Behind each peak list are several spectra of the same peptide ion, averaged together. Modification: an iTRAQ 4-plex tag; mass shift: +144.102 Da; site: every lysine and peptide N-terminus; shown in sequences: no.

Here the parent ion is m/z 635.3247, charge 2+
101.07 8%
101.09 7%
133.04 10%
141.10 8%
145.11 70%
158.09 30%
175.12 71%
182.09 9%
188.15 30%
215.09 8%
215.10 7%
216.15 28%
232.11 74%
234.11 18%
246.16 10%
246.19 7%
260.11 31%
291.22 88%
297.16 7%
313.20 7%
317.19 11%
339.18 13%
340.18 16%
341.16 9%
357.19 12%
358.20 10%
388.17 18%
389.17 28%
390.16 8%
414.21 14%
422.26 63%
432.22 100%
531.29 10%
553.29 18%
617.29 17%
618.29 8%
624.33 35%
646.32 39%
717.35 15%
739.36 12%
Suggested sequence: ATDVDAMMK, 99%
Molecular formula: C47[13C]6H92N12[15N]2O17S2
Intensity explained: 55%
Bonds covered: 8 of 8
Protein: 3-oxoacyl-[acyl-carrier-protein] reductase, chloroplastic (At1g24360, P33207)
Protein positions: 138-146
Interpreted peaks:
- 432.22: b3
- 291.22: y1
- 145.11: cleaved tag
- 422.26: y2
- 646.32: b5
- 624.33: y4
- 188.15: a1
- 216.15: b1
- 553.29: y3
- 717.35: b6
- 414.21: b3-18
- 739.36: y5
- 317.19: b2
- 531.29: b4
- 215.10: internal DV

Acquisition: Sample: Arabidopsis thaliana. Acquired with HCD fragmentation.